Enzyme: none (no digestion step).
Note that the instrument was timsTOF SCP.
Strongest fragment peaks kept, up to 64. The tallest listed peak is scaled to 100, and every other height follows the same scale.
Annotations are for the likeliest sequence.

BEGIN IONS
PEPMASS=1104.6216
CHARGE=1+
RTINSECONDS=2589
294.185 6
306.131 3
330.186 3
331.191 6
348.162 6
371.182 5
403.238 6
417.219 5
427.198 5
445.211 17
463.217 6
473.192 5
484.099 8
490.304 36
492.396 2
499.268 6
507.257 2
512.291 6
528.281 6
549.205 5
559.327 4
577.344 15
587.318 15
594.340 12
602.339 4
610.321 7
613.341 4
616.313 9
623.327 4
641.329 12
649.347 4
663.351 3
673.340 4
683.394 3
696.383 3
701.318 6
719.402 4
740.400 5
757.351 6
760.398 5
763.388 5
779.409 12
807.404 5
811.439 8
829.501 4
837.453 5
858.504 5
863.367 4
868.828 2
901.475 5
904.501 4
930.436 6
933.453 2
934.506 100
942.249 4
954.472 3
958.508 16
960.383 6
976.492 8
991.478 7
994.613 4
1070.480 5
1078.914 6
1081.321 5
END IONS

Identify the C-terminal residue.
K, that is, lysine.

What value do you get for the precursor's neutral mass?
The m/z less the proton mass (1.00728), all multiplied by 1, is 1103.614 Da.

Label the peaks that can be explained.
| m/z | ion |
|---|---|
| 294.185 | y2 |
| 348.162 | int PYS |
| 445.211 | int PPYS |
| 490.304 | y4 |
| 528.281 | b5 |
| 559.327 | y5-H2O |
| 641.329 | int PPYSPV |
| 740.400 | y6 |
| 811.439 | b8 |
| 837.453 | y7 |
| 934.506 | y8 |
| 958.508 | b9 |

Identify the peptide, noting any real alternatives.
GLPPYSPVFK
Estimated confidence: 99%

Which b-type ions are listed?
b5, b8 and b9.

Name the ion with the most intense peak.
Peak at m/z 934.506, assigned y8: the last 8 residues (PPYSPVFK), charge 1+.

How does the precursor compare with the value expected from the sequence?
Expected m/z 1104.6088; deviation +11.6 ppm.